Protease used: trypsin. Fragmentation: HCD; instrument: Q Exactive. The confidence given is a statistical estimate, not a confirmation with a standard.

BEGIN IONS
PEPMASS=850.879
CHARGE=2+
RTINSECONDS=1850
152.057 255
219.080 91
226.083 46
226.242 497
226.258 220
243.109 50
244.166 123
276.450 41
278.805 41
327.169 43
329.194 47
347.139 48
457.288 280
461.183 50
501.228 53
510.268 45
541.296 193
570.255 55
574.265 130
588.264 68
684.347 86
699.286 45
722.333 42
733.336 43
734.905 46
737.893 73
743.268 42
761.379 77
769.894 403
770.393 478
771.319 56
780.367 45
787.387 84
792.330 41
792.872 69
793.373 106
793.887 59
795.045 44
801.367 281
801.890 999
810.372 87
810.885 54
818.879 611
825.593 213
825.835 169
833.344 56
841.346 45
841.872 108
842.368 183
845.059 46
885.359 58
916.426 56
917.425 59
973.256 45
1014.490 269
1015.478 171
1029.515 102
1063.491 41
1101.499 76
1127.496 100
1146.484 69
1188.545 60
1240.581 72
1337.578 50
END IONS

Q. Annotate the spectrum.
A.
457.288	y4
771.319	y6
885.359	y7
1127.496	y9
1240.581	y10
219.080	b2
347.139	b3
461.183	b4
574.265	b5
787.387	y7-H3PO4
916.426	y8-H3PO4
1029.515	y9-H3PO4
1063.491	y9-CH4SO
1337.578	y11-NH3
733.336	y12-NH3(2+)
510.268	b5-CH4SO
1146.484	b10-H3PO4
801.890	precursor-H3PO4(2+)
818.879	precursor-CH4SO(2+)
841.872	precursor-H2O(2+)
842.368	precursor-NH3(2+)
917.425	y8-H3PO4 iso1

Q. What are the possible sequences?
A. AM[+15.9949]QNLIENM[+15.9949]S[+79.9663]PGRK
Estimated probability: 99%
Alternative assignments: nothing close